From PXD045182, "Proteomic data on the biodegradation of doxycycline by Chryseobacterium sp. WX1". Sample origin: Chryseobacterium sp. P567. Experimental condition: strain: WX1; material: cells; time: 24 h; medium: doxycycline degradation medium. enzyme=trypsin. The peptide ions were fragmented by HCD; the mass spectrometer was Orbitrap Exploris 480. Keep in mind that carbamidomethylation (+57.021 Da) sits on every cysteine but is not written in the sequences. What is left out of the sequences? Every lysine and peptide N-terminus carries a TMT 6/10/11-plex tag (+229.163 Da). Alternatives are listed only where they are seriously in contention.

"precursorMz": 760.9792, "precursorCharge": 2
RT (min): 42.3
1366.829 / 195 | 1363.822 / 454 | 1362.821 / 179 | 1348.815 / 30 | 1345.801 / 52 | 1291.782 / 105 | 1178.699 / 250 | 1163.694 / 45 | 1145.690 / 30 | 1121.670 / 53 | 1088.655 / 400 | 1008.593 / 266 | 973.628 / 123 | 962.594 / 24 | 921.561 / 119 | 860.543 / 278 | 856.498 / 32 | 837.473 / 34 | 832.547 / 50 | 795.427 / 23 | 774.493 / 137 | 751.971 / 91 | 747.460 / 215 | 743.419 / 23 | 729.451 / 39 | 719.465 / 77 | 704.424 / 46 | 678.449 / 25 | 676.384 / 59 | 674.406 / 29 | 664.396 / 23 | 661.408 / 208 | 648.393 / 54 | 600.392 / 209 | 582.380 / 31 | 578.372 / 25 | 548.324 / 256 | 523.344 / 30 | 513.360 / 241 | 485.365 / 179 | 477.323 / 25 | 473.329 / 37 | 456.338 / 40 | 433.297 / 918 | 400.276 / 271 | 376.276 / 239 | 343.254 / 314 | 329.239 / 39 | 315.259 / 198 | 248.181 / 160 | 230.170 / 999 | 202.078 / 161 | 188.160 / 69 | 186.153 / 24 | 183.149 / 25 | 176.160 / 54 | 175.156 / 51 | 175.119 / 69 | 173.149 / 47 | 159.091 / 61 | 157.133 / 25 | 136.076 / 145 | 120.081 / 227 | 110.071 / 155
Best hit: LGISFLIDGK
How sure: 0.99
Cleavages seen: 9 of 9; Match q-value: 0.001; Neutral mass: 1519.944 Da
Marked peaks:
230.170: tag ion
433.297: y(2)
1088.655: b(8)
343.254: b(1)
860.543: b(6)
400.276: b(2)
1008.593: y(7)
548.324: y(3)
1178.699: y(9)
513.360: b(3)
376.276: y(1)
120.081: F immonium
747.460: b(5)
600.392: b(4)
661.408: y(4)
315.259: a(1)
485.365: a(3)
774.493: y(5)
973.628: b(7)
921.561: y(6)
751.971: precursor-18^2
719.465: a(5)
1121.670: y(8)
832.547: a(6)
729.451: b(5)-18
582.380: b(4)-18